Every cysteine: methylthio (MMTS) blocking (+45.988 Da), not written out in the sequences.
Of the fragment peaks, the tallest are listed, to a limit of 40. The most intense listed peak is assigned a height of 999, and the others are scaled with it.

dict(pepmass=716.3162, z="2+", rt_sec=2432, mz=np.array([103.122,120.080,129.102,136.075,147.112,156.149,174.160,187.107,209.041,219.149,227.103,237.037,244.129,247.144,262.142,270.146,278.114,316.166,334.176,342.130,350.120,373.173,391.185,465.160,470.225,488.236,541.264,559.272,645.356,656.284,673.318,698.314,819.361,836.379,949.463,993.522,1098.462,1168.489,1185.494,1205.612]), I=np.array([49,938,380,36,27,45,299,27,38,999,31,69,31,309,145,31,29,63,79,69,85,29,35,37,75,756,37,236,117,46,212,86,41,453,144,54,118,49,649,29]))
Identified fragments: 147.11 y1 +K; 262.14 y2 +D; 391.19 y3 +E; 488.24 y4 +P; 559.27 y5 +A; 673.32 y6 +N; 836.38 y7 +Y; 949.46 y8 +I; 1098.46 y9 +C; 1185.49 y10 +S; 247.14 b2 +FV; 334.18 b3 +S; 129.10 y1-18; 244.13 y2-18; 373.17 y3-18; 470.23 y4-18; 541.26 y5-18; 656.28 y6-17; 819.36 y7-17; 316.17 b3-18; 465.16 b4-18; 219.15 a2; 187.11 VS internal; 209.04 SC-28 internal; 227.10 PE internal; 237.04 SC internal; 278.11 YN internal; 342.13 PED internal; 350.12 SCI internal; 120.08 imm(F); 136.08 imm(Y)
Candidate peptides:
1. FVSCIYNAPEDK (prob. 99%)
Modified residues: only the fixed ones | Molecular formula: C63H94N14O20S2 | Matched intensity: 89% | Bond coverage: 10 of 11 | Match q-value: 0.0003 | Protein's organism: Saccharomyces cerevisiae | Measured neutral mass: 1430.618 Da

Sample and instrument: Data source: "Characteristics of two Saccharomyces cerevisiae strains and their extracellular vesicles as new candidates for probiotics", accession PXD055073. The sample comes from Saccharomyces cerevisiae. Dried EV pellets were lysed in SDS/TCEP, alkylated with MMTS, processed by SP3 and digested with trypsin. Peptides ran on an Evosep One with an 88-min C18 gradient and an Orbitrap Exploris 480, positive-mode DDA with HCD. Sample details: material: extracellular vesicles. Proteins were digested with trypsin.